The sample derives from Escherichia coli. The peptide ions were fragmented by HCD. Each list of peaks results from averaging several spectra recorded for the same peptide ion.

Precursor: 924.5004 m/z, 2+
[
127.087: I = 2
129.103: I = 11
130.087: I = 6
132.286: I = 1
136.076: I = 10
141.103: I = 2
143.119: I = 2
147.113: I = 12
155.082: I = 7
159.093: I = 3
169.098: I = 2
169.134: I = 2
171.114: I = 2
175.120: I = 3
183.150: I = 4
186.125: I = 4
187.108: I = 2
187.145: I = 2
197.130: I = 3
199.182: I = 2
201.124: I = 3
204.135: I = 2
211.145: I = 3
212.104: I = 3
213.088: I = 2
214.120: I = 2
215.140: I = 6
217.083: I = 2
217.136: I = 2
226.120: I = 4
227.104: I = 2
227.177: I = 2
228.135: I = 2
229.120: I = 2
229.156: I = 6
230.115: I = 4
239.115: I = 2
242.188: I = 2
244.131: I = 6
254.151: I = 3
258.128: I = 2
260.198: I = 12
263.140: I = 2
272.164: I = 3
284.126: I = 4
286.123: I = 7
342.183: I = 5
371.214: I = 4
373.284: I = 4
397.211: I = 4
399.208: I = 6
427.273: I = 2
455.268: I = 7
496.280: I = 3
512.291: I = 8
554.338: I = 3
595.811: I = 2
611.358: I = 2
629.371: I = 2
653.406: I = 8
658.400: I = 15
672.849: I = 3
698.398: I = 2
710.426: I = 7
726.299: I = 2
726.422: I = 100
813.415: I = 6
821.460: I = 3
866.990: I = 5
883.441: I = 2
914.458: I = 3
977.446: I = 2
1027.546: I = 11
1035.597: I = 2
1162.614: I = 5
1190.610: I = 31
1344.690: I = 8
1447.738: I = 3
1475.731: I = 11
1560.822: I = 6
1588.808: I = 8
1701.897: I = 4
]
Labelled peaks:
147.113: y1 +K
260.198: y2 +L
373.284: y3 +I
658.400: y6 +PGM
821.460: y7 +Y
1035.597: y9 +TL
866.990: y15++
813.415: b7
914.458: b8 +T
1027.546: b9 +L
1190.610: b10 +Y
595.811: b10++
1344.690: b12 +PG
672.849: b12++
1475.731: b13 +M
1588.808: b14 +I
1701.897: b15 +L
129.103: y1-H2O
130.087: y1-NH3
242.188: y2-H2O
272.164: a3
1162.614: a10
1447.738: a13
1560.822: a14
286.123: int PGM
399.208: int PGMI
512.291: int PGMIL
136.076: imm(Y)
Call: DALERLDTLYPGMILK
Reliability: almost certain
Alternatives: nothing close
Modifications: none; Calculated mass: 1846.9863 Da; Explained intensity: 44%; Bonds covered: 9 of 15